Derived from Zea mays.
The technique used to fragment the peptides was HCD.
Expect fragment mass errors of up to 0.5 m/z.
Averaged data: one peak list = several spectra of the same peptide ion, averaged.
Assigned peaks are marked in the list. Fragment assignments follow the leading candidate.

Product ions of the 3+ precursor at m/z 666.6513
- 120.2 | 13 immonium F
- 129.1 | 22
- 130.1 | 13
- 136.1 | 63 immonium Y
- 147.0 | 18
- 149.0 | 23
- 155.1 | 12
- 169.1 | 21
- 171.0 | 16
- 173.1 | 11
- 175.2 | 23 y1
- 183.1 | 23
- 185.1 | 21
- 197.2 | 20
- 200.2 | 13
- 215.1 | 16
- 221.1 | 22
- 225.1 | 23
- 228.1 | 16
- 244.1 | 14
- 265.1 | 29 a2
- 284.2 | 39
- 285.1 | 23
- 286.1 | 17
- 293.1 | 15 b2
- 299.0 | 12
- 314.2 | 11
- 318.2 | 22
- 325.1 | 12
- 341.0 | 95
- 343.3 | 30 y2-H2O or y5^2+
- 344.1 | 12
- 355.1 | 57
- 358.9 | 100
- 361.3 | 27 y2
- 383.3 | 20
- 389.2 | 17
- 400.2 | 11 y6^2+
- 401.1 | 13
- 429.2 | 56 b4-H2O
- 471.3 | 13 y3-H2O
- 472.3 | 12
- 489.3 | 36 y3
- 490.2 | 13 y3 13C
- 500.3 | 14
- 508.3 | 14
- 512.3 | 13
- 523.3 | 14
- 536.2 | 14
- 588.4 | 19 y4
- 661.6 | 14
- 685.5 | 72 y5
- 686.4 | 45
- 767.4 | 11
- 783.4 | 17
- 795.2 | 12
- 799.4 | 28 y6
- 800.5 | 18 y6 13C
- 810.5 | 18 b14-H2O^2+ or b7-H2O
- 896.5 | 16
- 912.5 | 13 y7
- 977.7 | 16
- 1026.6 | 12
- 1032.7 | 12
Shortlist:
* YEPGYAFEELNPVQWR (secure)
PTMs: none; Molecular formula: C94H128N22O27; Explained intensity: 34%; Backbone bonds with an ion: 8 of 15